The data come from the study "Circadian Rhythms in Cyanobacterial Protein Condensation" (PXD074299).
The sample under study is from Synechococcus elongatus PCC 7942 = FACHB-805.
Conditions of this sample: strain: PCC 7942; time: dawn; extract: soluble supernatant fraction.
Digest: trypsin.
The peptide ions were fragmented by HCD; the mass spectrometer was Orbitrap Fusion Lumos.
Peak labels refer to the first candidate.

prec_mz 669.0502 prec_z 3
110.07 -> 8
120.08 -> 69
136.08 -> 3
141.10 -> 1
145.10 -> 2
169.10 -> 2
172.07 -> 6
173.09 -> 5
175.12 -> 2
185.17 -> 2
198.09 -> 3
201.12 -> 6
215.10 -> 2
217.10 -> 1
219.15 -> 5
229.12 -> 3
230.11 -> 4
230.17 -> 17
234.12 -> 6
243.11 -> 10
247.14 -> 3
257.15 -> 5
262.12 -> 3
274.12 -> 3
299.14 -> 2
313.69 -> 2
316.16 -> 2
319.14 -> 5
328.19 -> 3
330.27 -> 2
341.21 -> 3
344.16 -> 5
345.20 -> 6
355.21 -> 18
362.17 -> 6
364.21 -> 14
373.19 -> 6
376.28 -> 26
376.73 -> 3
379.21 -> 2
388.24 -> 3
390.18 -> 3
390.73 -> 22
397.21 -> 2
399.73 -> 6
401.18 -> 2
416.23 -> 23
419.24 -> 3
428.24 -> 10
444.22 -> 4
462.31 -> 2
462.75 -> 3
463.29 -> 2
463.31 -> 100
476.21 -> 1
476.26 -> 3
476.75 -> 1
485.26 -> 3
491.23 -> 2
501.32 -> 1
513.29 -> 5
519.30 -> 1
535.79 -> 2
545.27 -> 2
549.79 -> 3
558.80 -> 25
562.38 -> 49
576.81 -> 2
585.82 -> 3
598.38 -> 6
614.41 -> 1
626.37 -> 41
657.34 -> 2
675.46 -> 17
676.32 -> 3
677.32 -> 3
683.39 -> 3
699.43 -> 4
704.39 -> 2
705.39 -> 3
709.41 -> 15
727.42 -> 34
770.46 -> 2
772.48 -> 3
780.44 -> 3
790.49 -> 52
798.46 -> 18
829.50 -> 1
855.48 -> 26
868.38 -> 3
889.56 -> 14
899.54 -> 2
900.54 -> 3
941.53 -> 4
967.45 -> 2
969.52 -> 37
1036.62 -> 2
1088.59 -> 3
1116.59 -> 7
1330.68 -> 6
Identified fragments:
y1 +K[TMT6plex] 376.28
y2 +S 463.31
y3 +V 562.38
y4 +L 675.46
y5 +D 790.49
y6 +V 889.56
y7 +F 1036.62
b1 +[TMT6plex]-D 345.20
b2 +A 416.23
b3 +P 513.29
b4 +L 626.37
b5 +T 727.42
b6 +A 798.46
b7 +G 855.48
b8 +N 969.52
b9 +F 1116.59
b11 +VD 1330.68
y5-H2O 772.48
b5-H2O 709.41
b6-H2O 780.44
a2 388.24
a4 598.38
a5 699.43
a6 770.46
a8 941.53
a9 1088.59
int. AP-CO 141.10
int. TA-CO 145.10
int. AP 169.10
int. GN 172.07
int. TA 173.09
int. DL-CO 201.12
int. VD 215.10
int. FV-CO 219.15
int. DL 229.12
int. TAG 230.11
int. NF-CO 234.12
int. AGN 243.11
int. FV 247.14
int. NF 262.12
int. GNF 319.14
int. VDL 328.19
int. TAGN 344.16
int. FVD 362.17
int. AGNF 390.18
int. NFVD 476.21
imm F 120.08
tag ion 230.17
Possible identities:
1. [TMT6plex]-DAPLTAGNFVDLVSK[TMT6plex]: very high, 99%
Mass error: -0.5 ppm
Intensity explained: 76%
Bond coverage: 14 of 14
From protein: Peptidyl-prolyl cis-trans isomerase (Synpcc7942_0653, Q31QI4)
Position in protein: 74-88
Protein's organism: Synechococcus elongatus
Neutral mass: 2004.129 Da